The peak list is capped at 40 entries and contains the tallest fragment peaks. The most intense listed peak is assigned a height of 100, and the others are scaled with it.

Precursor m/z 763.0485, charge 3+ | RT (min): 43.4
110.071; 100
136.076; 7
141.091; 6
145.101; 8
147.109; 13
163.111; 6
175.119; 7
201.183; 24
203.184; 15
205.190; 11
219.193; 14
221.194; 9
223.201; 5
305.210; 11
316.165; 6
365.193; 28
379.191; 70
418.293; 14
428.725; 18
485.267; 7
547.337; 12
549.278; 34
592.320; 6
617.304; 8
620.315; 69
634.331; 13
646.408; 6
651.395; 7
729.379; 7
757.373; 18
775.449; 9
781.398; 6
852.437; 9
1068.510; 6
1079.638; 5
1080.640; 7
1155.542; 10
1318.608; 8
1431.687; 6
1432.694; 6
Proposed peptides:
* (itraq8)-EDAHVLYSSEAFPTNFR, probability 99%
Modified residues: an iTRAQ 8-plex tag on the N-terminus | Calculated monoisotopic mass: 2286.1224 Da | Error: +0.6 ppm | Share of listed intensity explained: 69% | Bond coverage: 11 of 16
Fragment assignments:
* 110.071 = imm H
* 136.076 = imm Y
* 175.119 = y1
* 305.210 = intact tag
* 316.165 = int(AFP)
* 379.191 = b4²⁺
* 428.725 = b5²⁺
* 485.267 = b6²⁺
* 549.278 = b2
* 592.320 = a3
* 617.304 = y5-NH3
* 620.315 = b3
* 634.331 = y5
* 729.379 = a4
* 757.373 = b4
* 781.398 = y6
* 852.437 = y7
* 1068.510 = y9
* 1155.542 = y10
* 1318.608 = y11
* 1431.687 = y12
* 1432.694 = y12 iso1
Probable co-eluting peptide: (itraq8)-IEVEK(itraq8)PFAIAK(itraq8)E (3+), giving b2 547.337, b3 646.408, y3 651.395, b4 775.449, y7 1079.638

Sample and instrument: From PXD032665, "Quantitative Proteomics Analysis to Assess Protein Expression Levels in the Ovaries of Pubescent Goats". Species sampled: Capra hircus. The sample: strain: Anhui white goat; material: ovary; itraq mix: prepubertal and pubertal ovaries. Proteins were cut into peptides with trypsin. Analysis was carried out on Q Exactive HF.